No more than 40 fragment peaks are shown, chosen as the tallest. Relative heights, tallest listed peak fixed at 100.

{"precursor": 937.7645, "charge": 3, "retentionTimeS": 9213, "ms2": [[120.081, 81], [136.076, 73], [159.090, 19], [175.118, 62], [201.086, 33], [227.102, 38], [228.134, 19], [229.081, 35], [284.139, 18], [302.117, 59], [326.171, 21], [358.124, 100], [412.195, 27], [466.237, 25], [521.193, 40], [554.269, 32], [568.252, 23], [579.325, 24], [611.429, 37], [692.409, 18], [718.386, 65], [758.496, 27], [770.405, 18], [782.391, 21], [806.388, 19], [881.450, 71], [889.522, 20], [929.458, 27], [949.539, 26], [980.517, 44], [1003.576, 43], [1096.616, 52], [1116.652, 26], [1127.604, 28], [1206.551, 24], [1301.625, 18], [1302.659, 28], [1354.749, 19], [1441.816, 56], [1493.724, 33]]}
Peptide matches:
1. [Formyl]-EAEYMPWQAALSSLNYFTLMFDR (prob. 0.40)
Neutral mass: 2810.272 Da
Interpreted peaks:
| m/z | ion |
|---|---|
| 175.118 | y1 |
| 568.252 | y4 |
| 782.391 | y6 |
| 929.458 | y7 |
| 1206.551 | y9 |
| 1493.724 | y12 |
| 229.081 | b2 |
| 358.124 | b3 |
| 521.193 | b4 |
| 1301.625 | y10-H2O |
| 201.086 | a2 |
| 228.134 | internal-LN |
| 284.139 | internal-PW |
| 412.195 | internal-PWQ |
| 554.269 | internal-PWQAA |
| 120.081 | Imm-F |
| 136.076 | Imm-Y |
| 159.090 | Imm-W |

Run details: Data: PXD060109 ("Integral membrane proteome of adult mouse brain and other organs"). Material from Mus musculus was analysed. Sample details: genotype: wild type; material: intestine; extract: integral membrane fraction (carbonate-extracted); time: adult. The proteins underwent trypsin digestion.